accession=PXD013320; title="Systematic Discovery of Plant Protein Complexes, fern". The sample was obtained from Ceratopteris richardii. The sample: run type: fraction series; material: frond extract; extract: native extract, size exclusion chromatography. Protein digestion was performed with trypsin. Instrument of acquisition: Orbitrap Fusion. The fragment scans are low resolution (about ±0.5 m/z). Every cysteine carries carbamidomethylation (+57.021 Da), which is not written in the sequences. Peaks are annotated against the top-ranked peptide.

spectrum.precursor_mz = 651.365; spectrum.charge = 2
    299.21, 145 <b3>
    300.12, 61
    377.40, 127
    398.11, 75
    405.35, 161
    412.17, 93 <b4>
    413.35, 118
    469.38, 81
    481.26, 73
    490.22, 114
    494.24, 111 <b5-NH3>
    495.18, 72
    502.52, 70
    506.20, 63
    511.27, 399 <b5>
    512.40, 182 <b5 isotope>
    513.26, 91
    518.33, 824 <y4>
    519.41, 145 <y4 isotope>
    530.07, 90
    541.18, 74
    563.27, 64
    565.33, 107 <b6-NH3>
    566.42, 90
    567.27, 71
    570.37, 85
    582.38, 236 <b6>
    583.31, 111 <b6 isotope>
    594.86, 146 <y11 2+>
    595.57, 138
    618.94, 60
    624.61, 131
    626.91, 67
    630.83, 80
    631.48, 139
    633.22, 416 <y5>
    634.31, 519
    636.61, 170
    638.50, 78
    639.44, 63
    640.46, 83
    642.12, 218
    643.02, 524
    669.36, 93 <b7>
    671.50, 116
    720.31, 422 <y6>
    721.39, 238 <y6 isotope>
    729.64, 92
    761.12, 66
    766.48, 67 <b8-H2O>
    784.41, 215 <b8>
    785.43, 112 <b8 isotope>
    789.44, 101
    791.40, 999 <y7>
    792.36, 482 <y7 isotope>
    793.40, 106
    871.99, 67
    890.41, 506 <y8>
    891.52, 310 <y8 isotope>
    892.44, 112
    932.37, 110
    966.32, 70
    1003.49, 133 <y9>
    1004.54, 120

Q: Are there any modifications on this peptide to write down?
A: Negative.

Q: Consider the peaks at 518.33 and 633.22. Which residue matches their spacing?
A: The residue matching the gap of 114.89 is aspartate (D), residue mass 115.03.

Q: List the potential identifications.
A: IGQLVASDPVFR
Chance of being right: 99%
Not ruled out: -

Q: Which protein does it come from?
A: Acyl-coenzyme A oxidase (KP509_03G028100, A0A8T2V624), residues 37 to 48.

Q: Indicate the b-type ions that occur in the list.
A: b3, b4, b5, b6, b7 and b8.

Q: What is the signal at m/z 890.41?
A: Peak at m/z 890.41, assigned y8: the last 8 residues (VASDPVFR), charge 1+.